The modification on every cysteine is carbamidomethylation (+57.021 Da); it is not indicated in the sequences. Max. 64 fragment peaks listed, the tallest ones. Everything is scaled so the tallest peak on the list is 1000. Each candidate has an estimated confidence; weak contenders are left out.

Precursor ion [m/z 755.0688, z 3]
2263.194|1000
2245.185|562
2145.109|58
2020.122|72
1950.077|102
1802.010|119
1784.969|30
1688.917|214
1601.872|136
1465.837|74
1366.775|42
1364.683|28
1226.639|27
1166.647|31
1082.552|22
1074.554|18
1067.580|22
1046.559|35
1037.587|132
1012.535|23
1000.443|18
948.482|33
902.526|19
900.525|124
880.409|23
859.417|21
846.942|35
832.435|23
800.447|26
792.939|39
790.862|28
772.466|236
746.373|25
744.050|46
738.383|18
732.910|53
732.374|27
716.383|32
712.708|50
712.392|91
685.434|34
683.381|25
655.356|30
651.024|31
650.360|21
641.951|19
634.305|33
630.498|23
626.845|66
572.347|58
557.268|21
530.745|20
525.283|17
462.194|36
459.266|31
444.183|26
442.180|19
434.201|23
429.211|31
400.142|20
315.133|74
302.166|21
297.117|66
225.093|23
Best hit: ENAFLSHVISQHQSLLGNIR
P(correct): 99%
Modified residues: none | Elemental formula: C99H159N31O30 | Precursor error: -1.0 ppm | Intensity explained: 60% | Backbone bonds with an ion: 15 of 19 | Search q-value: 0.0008 | Source protein: ATP synthase F(1) complex subunit alpha, mitochondrial (Atp5f1a, Q03265) | Species: Mus musculus | Observed mass: 2262.185 Da
Peak assignments:
mz,ion
2263.194,parent
772.466,y7
1688.917,y15
1601.872,y14
1037.587,y9
900.525,y8
1802.010,y16
315.133,b3
2020.122,y18
297.117,b3-H2O
626.845,y11^2+
572.347,y5
732.910,y13^2+
792.939,y14-NH3^2+
462.194,b4
685.434,y6
459.266,y4
1784.969,y16-NH3
1226.639,b11
444.183,b4-H2O
746.373,b13^2+
683.381,y12^2+
434.201,a4
1067.580,y19^2+
557.268,b5-H2O
650.360,y17^3+

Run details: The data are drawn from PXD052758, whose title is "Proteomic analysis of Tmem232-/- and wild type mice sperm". Sample organism: Mus musculus. Recorded for this sample: material: sperm from caudal epididymis; time: 8 weeks old; multiplexed genotypes: Tmem232 knockout and wild type. The proteins had been digested by trypsin. MS used: timsTOF Pro. Note that fragments of known charge are reported as if singly charged.